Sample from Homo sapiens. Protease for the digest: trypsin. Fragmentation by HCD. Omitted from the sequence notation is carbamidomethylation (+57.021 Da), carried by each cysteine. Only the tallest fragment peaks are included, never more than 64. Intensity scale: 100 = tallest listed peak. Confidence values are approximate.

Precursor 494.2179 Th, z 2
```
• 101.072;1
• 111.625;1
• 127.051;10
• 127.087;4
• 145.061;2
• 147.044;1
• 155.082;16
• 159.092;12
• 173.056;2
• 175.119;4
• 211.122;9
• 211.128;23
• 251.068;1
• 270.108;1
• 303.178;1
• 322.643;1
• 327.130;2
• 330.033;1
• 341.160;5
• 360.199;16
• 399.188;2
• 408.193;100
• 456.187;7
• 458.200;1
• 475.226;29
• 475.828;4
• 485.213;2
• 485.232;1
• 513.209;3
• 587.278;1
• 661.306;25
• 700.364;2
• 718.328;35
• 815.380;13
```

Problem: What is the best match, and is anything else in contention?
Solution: GDPGWN[Deamidated]GQR
ID confidence: 99%

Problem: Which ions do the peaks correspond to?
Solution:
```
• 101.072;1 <immonium Q>
• 111.625;1 <?>
• 127.051;10 <?>
• 127.087;4 <internal PG-CO>
• 145.061;2 <a2>
• 147.044;1 <?>
• 155.082;16 <internal PG>
• 159.092;12 <immonium W>
• 173.056;2 <b2>
• 175.119;4 <y1>
• 211.122;9 <?>
• 211.128;23 <?>
• 251.068;1 <?>
• 270.108;1 <b3>
• 303.178;1 <y2>
• 322.643;1 <y5-NH3²⁺>
• 327.130;2 <b4>
• 330.033;1 <?>
• 341.160;5 <internal PGW>
• 360.199;16 <y3>
• 399.188;2 <?>
• 408.193;100 <y7²⁺>
• 456.187;7 <internal DPGW>
• 458.200;1 <y4-NH3>
• 475.226;29 <y4>
• 475.828;4 <?>
• 485.213;2 <parent-H2O²⁺>
• 485.232;1 <?>
• 513.209;3 <b5>
• 587.278;1 <?>
• 661.306;25 <y5>
• 700.364;2 <?>
• 718.328;35 <y6>
• 815.380;13 <y7>
```